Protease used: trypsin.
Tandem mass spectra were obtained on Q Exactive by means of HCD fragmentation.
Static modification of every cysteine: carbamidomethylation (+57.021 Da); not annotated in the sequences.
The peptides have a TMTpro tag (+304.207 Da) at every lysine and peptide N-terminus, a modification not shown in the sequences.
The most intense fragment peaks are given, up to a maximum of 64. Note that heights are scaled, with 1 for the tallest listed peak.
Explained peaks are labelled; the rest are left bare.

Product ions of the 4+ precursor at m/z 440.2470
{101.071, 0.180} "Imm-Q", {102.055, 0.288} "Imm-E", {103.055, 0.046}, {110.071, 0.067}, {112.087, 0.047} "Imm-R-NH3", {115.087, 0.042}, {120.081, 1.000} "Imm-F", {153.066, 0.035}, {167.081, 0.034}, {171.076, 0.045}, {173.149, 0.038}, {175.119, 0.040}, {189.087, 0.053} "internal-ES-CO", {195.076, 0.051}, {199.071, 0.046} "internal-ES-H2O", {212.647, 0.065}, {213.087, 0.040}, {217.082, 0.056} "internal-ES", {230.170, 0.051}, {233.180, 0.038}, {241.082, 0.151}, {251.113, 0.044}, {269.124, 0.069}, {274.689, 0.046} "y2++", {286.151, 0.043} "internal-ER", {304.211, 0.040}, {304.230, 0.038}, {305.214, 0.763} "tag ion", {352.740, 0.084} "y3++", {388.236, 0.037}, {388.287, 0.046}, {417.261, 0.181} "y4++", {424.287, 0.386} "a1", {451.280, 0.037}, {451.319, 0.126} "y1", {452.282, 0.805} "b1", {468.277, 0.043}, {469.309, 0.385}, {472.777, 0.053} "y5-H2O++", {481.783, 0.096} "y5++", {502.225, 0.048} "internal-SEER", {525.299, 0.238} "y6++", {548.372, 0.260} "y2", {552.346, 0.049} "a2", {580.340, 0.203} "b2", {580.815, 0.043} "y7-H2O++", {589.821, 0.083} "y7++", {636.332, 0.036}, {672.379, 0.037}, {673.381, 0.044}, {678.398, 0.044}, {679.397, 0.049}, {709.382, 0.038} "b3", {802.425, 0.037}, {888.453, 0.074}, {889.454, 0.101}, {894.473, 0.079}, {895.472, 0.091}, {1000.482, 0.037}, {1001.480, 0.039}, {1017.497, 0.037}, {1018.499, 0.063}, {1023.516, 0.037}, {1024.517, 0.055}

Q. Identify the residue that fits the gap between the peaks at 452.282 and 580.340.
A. Peak-to-peak difference 128.058; matches glutamine (Q), residue mass 128.059.

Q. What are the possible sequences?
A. FQESEERPK
ID confidence: 0.99
Competing matches: none

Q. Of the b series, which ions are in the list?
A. b1, b2 and b3.

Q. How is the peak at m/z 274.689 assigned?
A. The peak at m/z 274.689 is the ion y2++, which here means the last 2 residues (PK), charge 2+.

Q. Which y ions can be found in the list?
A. y1, y2, y3, y4, y5, y6 and y7.

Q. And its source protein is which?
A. Heat shock 70 kDa protein 4 (HSPA4, P34932), residues 689 to 697.